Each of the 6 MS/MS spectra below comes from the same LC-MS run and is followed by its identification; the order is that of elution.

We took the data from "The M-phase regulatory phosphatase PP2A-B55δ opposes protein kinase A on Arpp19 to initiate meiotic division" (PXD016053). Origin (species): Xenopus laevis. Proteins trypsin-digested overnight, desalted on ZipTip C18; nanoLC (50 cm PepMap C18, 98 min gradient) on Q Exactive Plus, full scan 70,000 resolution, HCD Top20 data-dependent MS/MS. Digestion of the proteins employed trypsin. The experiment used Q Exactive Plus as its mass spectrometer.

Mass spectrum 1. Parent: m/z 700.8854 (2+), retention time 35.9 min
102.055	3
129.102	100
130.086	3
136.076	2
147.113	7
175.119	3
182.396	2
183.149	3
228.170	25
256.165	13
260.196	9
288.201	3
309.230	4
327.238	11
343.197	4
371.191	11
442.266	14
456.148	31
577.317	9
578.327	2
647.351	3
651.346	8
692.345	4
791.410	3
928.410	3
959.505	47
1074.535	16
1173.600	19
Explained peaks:
y1+: 147.113
y2+: 260.196
y5+: 577.317
y6+: 692.345
y7+: 791.410
y9+: 959.505
y10+: 1074.535
y11+: 1173.600
y12++: 651.346
b2+: 228.170
b3+: 327.238
b4+: 442.266
y1-H2O+: 129.102
y1-NH3+: 130.086
b3-H2O+: 309.230
int KVD: 343.197
imm E: 102.055
Rank 1: VKVDPAVDTSEIK [high, 99%]
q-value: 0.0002 | Order not shown by the fragments: P5-A6, T9-E11

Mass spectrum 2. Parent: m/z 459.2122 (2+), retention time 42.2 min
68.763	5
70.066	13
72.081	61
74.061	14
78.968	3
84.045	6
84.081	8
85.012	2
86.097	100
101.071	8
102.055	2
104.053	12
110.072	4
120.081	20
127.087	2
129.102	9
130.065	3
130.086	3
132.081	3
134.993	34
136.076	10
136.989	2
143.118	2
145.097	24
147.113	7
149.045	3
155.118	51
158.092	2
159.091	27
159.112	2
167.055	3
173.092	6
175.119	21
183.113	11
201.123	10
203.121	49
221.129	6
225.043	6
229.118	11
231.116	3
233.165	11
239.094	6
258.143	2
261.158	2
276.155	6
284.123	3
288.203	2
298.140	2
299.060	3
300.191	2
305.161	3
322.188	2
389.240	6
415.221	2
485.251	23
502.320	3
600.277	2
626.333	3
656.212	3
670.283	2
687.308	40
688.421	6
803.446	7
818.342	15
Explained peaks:
y1+: 175.119
y2+: 322.188
y3+: 485.251
y4+: 600.277
y5+: 687.308
y6+: 818.342
b2+: 231.116
y1-NH3+: 158.092
y2-NH3+: 305.161
y5-NH3+: 670.283
a2+: 203.121
imm V: 72.081
imm M: 104.053
imm F: 120.081
imm Y: 136.076
Rank 1: VMSDYFR [high, 99%]
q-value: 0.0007 | Order not shown by the fragments: none

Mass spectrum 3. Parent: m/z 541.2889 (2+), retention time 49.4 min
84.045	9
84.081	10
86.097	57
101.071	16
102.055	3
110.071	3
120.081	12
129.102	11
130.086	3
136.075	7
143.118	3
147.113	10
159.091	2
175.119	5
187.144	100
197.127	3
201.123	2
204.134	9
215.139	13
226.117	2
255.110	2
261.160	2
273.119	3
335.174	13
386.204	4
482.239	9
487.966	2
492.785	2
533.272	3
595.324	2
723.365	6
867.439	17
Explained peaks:
y1+: 147.113
y2+: 204.134
y3+: 335.174
y4+: 482.239
y5+: 595.324
y8+: 867.439
b2+: 215.139
y1-H2O+: 129.102
y1-NH3+: 130.086
b2-H2O+: 197.127
a2+: 187.144
int GSQ-H2O: 255.110
int LF: 261.160
int GSQ: 273.119
int LGSQ: 386.204
imm Q-NH3: 84.045
imm K-NH3: 84.081
imm L/I: 86.097
imm Q: 101.071
imm F: 120.081
Rank 1: TLGSQLFMGK [high, 99%]
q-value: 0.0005 | Order not shown by the fragments: T1-L2, G3-Q5

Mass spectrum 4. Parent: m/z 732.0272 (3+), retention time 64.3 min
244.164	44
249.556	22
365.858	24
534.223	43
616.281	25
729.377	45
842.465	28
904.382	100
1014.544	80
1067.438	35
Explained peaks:
y2+: 244.164
y6+: 729.377
y7+: 842.465
y9+: 1014.544
b7+: 904.382
b8+: 1067.438
b8++: 534.223
Rank 1: DLREEM[Oxidation]NYITAIIEDQPK [fairly high, 90%]
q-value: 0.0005 | Order not shown by the fragments: D1-N7, T10-A11, I13-Q16, P17-K18

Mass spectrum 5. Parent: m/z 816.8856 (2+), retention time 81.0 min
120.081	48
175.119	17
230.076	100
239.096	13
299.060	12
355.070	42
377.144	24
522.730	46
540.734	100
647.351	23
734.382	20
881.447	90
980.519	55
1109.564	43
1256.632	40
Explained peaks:
y1+: 175.119
y5+: 647.351
y6+: 734.382
y7+: 881.447
y8+: 980.519
y9+: 1109.564
y10+: 1256.632
b2+: 230.076
b3+: 377.144
imm F: 120.081
Rank 1: DNFFEVFSPVFER [high, 99%]
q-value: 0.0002 | Order not shown by the fragments: D1-N2, P9-E12

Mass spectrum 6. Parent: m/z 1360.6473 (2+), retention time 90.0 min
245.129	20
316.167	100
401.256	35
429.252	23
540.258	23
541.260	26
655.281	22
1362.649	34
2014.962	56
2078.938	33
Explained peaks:
y4+: 540.258
y5+: 655.281
y11+: 1362.649
b2+: 245.129
b3+: 316.167
b4+: 429.252
a4+: 401.256
Rank 1: IMAIVDPNNSGM[Oxidation]VTFQAFIDFMSR [fairly high, 90%]
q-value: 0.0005 | Order not shown by the fragments: I1-M2, V5-V13, T14-I19, F21-R24